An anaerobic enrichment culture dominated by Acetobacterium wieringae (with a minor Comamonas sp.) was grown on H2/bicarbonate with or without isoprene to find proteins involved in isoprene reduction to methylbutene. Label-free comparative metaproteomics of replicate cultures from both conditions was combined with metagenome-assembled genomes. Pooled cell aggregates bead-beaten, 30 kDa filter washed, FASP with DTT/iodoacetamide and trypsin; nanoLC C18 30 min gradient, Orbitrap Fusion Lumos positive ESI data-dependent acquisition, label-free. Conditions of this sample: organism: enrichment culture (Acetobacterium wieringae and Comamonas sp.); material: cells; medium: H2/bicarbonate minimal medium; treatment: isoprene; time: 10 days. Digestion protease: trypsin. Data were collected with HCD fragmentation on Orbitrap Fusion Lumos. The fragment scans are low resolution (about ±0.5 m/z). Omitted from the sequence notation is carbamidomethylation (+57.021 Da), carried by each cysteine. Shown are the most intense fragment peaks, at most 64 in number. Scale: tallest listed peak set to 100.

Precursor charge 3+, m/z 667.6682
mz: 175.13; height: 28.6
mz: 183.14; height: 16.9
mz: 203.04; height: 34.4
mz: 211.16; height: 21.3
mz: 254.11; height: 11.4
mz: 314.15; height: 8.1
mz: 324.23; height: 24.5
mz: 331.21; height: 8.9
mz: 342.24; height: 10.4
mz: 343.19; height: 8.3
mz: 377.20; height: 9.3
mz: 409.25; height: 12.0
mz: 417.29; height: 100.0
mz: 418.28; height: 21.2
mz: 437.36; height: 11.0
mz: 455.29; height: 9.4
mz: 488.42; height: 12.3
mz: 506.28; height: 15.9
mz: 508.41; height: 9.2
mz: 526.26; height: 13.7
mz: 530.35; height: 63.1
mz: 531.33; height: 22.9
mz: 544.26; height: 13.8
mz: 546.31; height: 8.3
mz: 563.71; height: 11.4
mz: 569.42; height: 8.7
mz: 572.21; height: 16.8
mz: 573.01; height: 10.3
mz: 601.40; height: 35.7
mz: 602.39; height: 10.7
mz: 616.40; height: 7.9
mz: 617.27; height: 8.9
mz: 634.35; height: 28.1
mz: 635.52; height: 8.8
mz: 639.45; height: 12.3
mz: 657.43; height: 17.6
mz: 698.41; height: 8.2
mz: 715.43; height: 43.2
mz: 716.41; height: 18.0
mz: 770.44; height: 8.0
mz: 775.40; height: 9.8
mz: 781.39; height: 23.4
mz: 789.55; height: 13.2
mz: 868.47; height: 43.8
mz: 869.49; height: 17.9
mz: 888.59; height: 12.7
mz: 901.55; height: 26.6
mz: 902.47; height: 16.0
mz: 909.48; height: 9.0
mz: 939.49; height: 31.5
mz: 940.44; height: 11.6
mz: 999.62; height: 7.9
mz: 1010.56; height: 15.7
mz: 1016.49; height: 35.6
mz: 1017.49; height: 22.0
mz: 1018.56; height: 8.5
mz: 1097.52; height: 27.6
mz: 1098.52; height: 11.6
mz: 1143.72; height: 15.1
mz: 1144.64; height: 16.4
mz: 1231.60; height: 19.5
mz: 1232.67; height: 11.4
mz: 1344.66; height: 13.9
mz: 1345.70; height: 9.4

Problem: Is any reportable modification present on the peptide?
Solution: No, there is none to report.

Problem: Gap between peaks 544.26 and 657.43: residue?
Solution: The gap is 113.17, which matches leucine or isoleucine (L/I), residue mass 113.08.

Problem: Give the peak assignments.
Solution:
  175.13 y1
  417.29 y4
  530.35 y5
  601.40 y6
  715.43 y7
  901.55 y9
  1016.49 y10
  1144.64 y11
  1231.60 y12
  616.40 y12^2
  1344.66 y13
  203.04 b2
  544.26 b5
  657.43 b6
  770.44 b7
  342.24 y3-H2O
  698.41 y7-NH3
  999.62 y10-NH3
  526.26 b5-H2O
  639.45 b6-H2O
  418.28 y4 isotope
  531.33 y5 isotope
  602.39 y6 isotope
  716.41 y7 isotope
  902.47 y9 isotope
  1017.49 y10 isotope
  1232.67 y12 isotope
  1345.70 y13 isotope

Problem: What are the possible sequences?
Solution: AMMPIILSQDGENAIGNAR, near certain, 99%

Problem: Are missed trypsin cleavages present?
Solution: There are none.

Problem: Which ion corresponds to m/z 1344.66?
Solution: The ion at m/z 1344.66 is y13, corresponding to the last 13 residues (LSQDGENAIGNAR), charge 1+.

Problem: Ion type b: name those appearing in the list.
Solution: b2, b5, b6 and b7.